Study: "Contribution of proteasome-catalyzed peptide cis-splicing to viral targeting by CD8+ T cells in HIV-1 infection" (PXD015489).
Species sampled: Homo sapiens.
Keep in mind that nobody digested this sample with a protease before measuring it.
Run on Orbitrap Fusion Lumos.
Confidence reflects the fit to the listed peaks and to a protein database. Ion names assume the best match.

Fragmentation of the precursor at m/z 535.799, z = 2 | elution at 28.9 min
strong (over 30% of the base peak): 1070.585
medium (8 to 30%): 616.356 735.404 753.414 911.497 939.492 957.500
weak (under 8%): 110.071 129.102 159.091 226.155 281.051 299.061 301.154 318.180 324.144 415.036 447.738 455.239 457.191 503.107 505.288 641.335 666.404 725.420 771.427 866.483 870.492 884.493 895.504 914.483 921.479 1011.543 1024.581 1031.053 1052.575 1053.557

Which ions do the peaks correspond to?
y2 +WL 318.180, y3 +H 455.239, y7 914.483, b5 616.356, b6 +H 753.414, b7 +W 939.492, b6-H2O 735.404, b7-H2O 921.479, a6 725.420, a7 911.497, p 1070.585, imm H 110.071, imm W 159.091

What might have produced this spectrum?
{"RPYAKHWL": 0.99}